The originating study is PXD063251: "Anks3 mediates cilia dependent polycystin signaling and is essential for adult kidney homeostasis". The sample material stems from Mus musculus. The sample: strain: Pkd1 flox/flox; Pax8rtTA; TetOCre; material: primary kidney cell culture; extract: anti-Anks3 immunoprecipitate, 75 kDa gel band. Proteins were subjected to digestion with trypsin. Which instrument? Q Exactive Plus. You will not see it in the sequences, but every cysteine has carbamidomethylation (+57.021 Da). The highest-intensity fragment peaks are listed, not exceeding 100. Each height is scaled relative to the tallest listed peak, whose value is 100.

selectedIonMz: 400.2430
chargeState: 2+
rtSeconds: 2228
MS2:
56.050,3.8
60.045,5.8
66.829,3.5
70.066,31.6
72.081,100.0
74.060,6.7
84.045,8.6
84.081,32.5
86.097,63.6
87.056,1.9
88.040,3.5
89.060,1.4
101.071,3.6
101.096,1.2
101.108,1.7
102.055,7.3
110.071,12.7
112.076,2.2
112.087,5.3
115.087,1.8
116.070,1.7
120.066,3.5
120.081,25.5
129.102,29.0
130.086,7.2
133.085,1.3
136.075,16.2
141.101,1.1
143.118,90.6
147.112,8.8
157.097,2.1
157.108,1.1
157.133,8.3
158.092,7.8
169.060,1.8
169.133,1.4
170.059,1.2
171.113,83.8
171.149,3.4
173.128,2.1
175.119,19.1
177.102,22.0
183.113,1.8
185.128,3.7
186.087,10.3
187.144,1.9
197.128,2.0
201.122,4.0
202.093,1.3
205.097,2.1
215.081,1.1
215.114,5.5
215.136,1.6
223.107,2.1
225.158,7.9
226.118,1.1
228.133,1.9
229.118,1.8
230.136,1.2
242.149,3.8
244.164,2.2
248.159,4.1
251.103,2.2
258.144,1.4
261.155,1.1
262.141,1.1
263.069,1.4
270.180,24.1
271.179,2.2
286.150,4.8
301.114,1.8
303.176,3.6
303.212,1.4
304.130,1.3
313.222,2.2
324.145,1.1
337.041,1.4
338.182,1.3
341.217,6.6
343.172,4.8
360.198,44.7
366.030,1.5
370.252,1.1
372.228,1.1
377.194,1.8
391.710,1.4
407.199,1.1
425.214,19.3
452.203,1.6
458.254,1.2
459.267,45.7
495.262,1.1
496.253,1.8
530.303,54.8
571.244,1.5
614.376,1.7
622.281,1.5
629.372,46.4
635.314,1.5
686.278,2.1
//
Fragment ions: 175.119 -> y1 +R | 303.176 -> y3 +AG | 360.198 -> y4 +G | 459.267 -> y5 +V | 230.136 -> y5++ | 530.303 -> y6 +A | 629.372 -> y7 +V | 171.113 -> b2 +AV | 270.180 -> b3 +V | 341.217 -> b4 +A | 157.108 -> y1-H2O | 158.092 -> y1-NH3 | 215.114 -> y2-NH3 | 286.150 -> y3-NH3 | 343.172 -> y4-NH3 | 143.118 -> a2 | 313.222 -> a4 | 129.102 -> internal-VG-CO | 157.097 -> internal-VG | 186.087 -> internal-GAG | 228.133 -> internal-AVG | 72.081 -> immonium V | 112.087 -> immonium R-NH3
Candidate sequences:
- AVVAVGAGR, almost certain, 99%
Mods: none
Calculated monoisotopic mass: 798.4712 Da
Precursor mass error: +0.3 ppm
Explained intensity: 60%
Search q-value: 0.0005
Protein: Protein mono-ADP-ribosyltransferase PARP12 (Parp12, Q8BZ20)
Position in protein: 56-64
Neutral mass: 798.471 Da